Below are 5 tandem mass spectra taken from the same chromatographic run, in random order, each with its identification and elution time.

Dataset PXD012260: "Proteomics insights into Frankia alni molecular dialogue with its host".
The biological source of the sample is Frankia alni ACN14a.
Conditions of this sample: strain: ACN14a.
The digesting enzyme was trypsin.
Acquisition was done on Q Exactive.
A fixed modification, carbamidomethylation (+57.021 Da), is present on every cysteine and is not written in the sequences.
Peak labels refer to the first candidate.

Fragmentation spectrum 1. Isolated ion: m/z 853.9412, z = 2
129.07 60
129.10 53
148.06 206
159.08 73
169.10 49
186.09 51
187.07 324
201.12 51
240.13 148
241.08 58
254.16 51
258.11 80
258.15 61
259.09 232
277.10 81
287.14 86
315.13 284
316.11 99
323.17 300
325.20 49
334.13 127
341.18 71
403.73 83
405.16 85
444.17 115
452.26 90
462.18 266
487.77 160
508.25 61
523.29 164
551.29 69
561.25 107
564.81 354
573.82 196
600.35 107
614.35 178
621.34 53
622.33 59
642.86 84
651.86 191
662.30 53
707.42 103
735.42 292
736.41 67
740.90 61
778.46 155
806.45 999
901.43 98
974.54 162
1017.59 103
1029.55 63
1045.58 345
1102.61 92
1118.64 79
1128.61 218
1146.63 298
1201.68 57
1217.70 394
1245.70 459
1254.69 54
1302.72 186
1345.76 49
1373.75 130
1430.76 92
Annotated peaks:
- 148.06: y1 +E
- 277.10: y2 +E
- 334.13: y3 +G
- 405.16: y4 +A
- 462.18: y5 +G
- 561.25: y6 +V
- 662.30: y7 +T
- 901.43: y10 +PAA
- 254.16: b2 +RP
- 325.20: b3 +A
- 551.29: b5 +PE
- 622.33: b6 +A
- 735.42: b7 +I
- 806.45: b8 +A
- 452.26: b9++ +P
- 974.54: b10 +A
- 487.77: b10++
- 1045.58: b11 +A
- 523.29: b11++
- 1146.63: b12 +T
- 573.82: b12++
- 1245.70: b13 +V
- 1302.72: b14 +G
- 651.86: b14++
- 1373.75: b15 +A
- 1430.76: b16 +G
- 259.09: y2-H2O
- 316.11: y3-H2O
- 444.17: y5-H2O
- 1128.61: b12-H2O
- 564.81: b12-H2O++
- 614.35: b13-H2O++
- 642.86: b14-H2O++
- 707.42: a7
- 778.46: a8
- 1017.59: a11
- 1118.64: a12
- 1217.70: a13
- 1345.76: a15
- 129.07: int. GA
- 159.08: int. GE-CO
- 169.10: int. PA
- 186.09: int. GAG
- 187.07: int. GE
- 201.12: int. TV
- 240.13: int. APA
- 258.11: int. AGE
- 258.15: int. TVG
- 315.13: int. GAGE
- 341.18: int. PAAT
Putative peptide: RPAPEAIAPAATVGAGEE
Probability: 99%
Retention time: 35.5 min

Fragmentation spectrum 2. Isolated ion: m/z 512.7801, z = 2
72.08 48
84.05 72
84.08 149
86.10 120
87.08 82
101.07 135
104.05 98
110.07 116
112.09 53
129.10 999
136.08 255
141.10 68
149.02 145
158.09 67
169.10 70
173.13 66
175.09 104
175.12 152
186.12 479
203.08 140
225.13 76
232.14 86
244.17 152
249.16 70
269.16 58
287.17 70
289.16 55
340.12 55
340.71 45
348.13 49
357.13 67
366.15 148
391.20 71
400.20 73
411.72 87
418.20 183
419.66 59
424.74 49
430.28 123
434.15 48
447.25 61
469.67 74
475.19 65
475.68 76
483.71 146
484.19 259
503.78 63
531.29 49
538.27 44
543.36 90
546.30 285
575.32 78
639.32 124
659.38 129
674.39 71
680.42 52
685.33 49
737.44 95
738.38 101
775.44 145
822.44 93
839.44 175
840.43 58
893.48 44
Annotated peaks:
- 244.17: y2 +PK
- 391.20: y3 +M[+15.9949]
- 538.27: y4 +F
- 639.32: y5 +T
- 738.38: y6 +V
- 839.44: y7 +T
- 186.12: b2 +GK
- 287.17: b3 +T
- 129.10: y1-H2O
- 575.32: y5-CH4SO
- 775.44: y7-CH4SO
- 169.10: b2-NH3
- 269.16: b3-H2O
- 503.78: precursor-H2O++
- 72.08: V immonium
- 84.08: K-NH3 immonium
- 104.05: M immonium
Putative peptide: GKTVTFM[+15.9949]PK
Probability: 99%
Retention time: 16.4 min

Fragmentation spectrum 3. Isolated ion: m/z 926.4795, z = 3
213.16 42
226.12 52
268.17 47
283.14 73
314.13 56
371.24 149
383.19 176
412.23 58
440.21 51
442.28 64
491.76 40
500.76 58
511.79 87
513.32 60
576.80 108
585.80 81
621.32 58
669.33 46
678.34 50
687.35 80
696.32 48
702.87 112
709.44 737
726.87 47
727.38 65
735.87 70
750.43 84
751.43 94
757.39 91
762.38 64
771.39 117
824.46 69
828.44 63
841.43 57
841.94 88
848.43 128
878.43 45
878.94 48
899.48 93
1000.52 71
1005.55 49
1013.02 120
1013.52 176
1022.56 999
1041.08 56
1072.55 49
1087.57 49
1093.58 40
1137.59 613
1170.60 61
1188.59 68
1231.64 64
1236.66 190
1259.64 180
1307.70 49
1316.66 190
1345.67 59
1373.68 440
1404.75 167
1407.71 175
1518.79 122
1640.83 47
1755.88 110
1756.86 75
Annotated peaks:
- 371.24: y3 +PVR
- 442.28: y4 +A
- 513.32: y5 +A
- 709.44: y7 +PV
- 824.46: y8 +D
- 1022.56: y10 +PT
- 511.79: y10++
- 1137.59: y11 +D
- 1236.66: y12 +V
- 1307.70: y13 +A
- 1404.75: y14 +P
- 702.87: y14++
- 1518.79: y16 +GG
- 841.43: y26+++
- 412.23: b4
- 727.38: b7 +PFA
- 828.44: b8 +T
- 899.48: b9 +A
- 1000.52: b10 +T
- 500.76: b10++
- 1188.59: b12 +ST
- 1259.64: b13 +A
- 1316.66: b14 +G
- 1373.68: b15 +G
- 687.35: b15++
- 735.87: b16++ +P
- 771.39: b17++ +A
- 1640.83: b18 +V
- 1755.88: b19 +D
- 491.76: b10-H2O++
- 1170.60: b12-H2O
- 585.80: b12-H2O++
- 621.32: b13-H2O++
- 678.34: b15-H2O++
- 726.87: b16-H2O++
- 762.38: b17-H2O++
- 1231.64: a13
- 226.12: int. GPA
- 268.17: int. PAV
- 283.14: int. AGGP
- 314.13: int. DPT
- 383.19: int. PAVD
Putative peptide: PSARPFATATSTAGGPAVDPTDPVAAPVR
Probability: 99%
Retention time: 41.9 min

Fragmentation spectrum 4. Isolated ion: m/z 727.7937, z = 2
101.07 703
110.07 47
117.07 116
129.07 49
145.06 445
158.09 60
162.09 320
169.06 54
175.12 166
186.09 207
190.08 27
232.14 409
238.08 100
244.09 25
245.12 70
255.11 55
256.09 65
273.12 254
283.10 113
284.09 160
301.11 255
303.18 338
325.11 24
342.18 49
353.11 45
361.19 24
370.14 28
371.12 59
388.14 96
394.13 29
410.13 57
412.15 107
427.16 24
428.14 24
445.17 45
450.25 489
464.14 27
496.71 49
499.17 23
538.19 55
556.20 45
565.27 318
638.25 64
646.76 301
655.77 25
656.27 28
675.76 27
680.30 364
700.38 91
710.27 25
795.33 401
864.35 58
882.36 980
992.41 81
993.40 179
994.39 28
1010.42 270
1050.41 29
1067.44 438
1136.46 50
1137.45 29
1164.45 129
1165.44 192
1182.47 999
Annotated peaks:
- 175.12: y1 +R
- 232.14: y2 +G
- 303.18: y3 +A
- 450.25: y4 +F
- 565.27: y5 +D
- 680.30: y6 +D
- 795.33: y7 +D
- 882.36: y8 +S
- 1010.42: y9 +Q
- 1067.44: y10 +G
- 1182.47: y11 +N[+0.9840]
- 655.77: y12++ +Q
- 145.06: b2 +SG
- 273.12: b3 +Q
- 388.14: b4 +N[+0.9840]
- 445.17: b5 +G
- 158.09: y1-NH3
- 864.35: y8-H2O
- 992.41: y9-H2O
- 993.40: y9-NH3
- 496.71: y9-H2O++
- 1050.41: y10-NH3
- 1164.45: y11-H2O
- 1165.44: y11-NH3
- 646.76: y12-H2O++
- 675.76: y13-NH3++
- 255.11: b3-H2O
- 256.09: b3-NH3
- 370.14: b4-H2O
- 371.12: b4-NH3
- 427.16: b5-H2O
- 428.14: b5-NH3
- 556.20: b6-NH3
- 117.07: a2
- 245.12: a3
- 129.07: int. AG
- 186.09: int. GQ
- 244.09: int. QN[+0.9840]
- 301.11: int. GQN[+0.9840]
- 101.07: Q immonium
- 656.27: y12++ isotope
Putative peptide: SGQN[+0.9840]GQSDDDFAGR
Probability: 99%
Retention time: 20.0 min

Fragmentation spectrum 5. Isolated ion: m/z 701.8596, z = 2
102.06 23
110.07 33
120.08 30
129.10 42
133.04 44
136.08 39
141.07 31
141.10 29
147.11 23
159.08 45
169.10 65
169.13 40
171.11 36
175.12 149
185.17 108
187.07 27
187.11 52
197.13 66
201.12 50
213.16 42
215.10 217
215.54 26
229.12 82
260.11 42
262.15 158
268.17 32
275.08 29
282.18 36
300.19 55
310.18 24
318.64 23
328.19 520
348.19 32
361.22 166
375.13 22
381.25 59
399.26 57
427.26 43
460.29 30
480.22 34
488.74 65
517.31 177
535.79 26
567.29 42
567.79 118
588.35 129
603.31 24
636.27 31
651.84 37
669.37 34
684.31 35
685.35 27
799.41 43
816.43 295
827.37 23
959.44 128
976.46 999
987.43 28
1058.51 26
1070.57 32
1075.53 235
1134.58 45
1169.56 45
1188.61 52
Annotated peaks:
- 175.12: y1 +R
- 262.15: y2 +S
- 361.22: y3 +V
- 460.29: y4 +V
- 517.31: y5 +G
- 588.35: y6 +A
- 816.43: y8 +NN
- 976.46: y9 +C
- 488.74: y9++
- 1075.53: y10 +V
- 1188.61: y11 +L
- 215.10: b2 +VD
- 328.19: b3 +L
- 427.26: b4 +V
- 799.41: y8-NH3
- 959.44: y9-NH3
- 480.22: y9-NH3++
- 1058.51: y10-NH3
- 310.18: b3-H2O
- 684.31: b6-NH3
- 187.11: a2
- 300.19: a3
- 399.26: a4
- 185.17: int. LV-CO
- 201.12: int. DL-CO
- 213.16: int. LV
- 229.12: int. DL
- 260.11: int. VC
- 275.08: int. CN
- 133.04: C(cam) immonium
Putative peptide: VDLVCNNAGVVSR
Probability: 99%
Retention time: 34.3 min